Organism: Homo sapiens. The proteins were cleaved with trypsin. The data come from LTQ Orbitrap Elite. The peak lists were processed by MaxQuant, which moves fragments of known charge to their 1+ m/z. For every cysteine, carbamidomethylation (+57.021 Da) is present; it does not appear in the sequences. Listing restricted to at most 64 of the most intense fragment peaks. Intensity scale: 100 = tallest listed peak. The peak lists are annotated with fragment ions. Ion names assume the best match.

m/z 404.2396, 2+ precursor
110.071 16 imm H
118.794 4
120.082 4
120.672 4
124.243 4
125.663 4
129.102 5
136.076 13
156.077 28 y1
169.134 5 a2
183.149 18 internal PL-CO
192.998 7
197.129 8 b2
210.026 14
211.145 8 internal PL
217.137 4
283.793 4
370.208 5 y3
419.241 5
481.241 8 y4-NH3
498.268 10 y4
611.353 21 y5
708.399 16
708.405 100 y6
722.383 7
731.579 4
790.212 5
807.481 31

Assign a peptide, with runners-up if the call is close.
VPLQTLH
Confidence: 99%
Competing matches: nothing close

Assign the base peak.
m/z 708.405 is assigned as y6, that is, the last 6 residues (PLQTLH), charge 1+.

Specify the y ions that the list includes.
y1, y3, y4, y5 and y6.